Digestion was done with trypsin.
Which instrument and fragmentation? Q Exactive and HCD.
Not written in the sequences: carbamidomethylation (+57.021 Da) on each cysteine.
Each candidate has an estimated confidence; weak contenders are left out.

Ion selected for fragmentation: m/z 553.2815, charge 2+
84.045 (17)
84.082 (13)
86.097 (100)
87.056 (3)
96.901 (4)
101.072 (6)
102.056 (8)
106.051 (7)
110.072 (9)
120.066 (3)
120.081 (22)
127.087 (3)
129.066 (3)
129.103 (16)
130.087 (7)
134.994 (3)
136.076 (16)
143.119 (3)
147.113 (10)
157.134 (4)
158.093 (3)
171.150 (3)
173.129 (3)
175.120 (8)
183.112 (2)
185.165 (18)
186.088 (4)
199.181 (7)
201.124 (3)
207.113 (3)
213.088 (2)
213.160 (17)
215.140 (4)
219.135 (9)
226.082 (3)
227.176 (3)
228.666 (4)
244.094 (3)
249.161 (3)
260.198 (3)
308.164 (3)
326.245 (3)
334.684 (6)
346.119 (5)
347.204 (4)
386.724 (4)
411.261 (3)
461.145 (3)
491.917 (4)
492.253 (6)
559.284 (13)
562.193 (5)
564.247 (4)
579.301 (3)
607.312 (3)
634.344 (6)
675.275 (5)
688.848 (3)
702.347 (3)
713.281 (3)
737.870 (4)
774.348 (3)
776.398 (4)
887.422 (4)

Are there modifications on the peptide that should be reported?
None.

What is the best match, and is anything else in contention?
IVITDCGQLS 99%

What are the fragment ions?
84.045 = imm Q-17, 86.097 = imm L/I, 101.072 = imm Q, 106.051 = y1, 185.165 = a2, 201.124 = y2-18, 213.160 = b2, 219.135 = y2, 326.245 = b3, 346.119 = int(CGQ), 461.145 = int(DCGQ), 564.247 = y5, 702.347 = b6, 887.422 = b8

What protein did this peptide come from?
Peptidyl-prolyl cis-trans isomerase F, mitochondrial (Ppif, Q99KR7), residues 197 to 206.

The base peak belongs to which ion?
m/z 86.097, ion imm L/I, the immonium ion of leucine or isoleucine.

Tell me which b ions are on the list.
b2, b3, b6 and b8.